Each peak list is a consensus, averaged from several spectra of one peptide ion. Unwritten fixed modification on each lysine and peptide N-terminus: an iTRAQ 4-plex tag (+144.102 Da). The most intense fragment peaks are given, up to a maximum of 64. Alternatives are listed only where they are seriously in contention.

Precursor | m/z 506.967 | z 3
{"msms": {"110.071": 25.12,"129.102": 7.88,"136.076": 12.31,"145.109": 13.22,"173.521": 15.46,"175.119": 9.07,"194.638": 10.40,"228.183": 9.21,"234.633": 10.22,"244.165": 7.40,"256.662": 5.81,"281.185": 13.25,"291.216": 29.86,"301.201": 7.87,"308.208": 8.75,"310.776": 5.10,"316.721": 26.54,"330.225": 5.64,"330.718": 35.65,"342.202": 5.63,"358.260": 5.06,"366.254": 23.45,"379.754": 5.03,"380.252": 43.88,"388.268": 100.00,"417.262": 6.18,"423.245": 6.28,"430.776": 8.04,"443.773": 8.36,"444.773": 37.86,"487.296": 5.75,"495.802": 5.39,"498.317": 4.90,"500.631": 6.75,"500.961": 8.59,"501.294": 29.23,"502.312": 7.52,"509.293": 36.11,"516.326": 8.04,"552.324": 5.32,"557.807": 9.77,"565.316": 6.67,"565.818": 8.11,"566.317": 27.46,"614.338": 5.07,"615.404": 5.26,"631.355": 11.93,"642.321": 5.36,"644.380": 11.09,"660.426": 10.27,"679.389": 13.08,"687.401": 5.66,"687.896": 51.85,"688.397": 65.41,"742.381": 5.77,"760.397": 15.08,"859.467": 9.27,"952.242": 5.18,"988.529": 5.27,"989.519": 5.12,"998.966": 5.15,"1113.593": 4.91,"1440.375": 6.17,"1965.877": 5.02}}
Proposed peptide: SGKVVEENPK
Estimated probability: 0.99
Mods: only the fixed ones
Elemental formula: C58[13C]9H115N16[15N]3O20
Calculated monoisotopic mass: 1517.8779 Da
Share of listed intensity explained: 51%
Bond coverage: 8 of 9
Stretches of unproven order: G2-K3
Fragment matches: {"whole tag": 145.109, "y2²⁺": 194.638, "b3²⁺": 281.185, "y1": 291.216, "internal GK": 330.225, "b4²⁺": 330.718, "b5²⁺": 380.252, "y2": 388.268, "b6²⁺": 444.773, "parent-H2O³⁺": 500.961, "parent-NH3³⁺": 501.294, "y3": 502.312, "b7²⁺": 509.293, "b8-NH3²⁺": 557.807, "b8²⁺": 566.317, "y4": 631.355, "y9²⁺": 644.380, "b4": 660.426, "y5-H2O": 742.381, "y5": 760.397, "y6": 859.467}

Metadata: Biological source: Plasmodium falciparum. Which fragmentation method? HCD.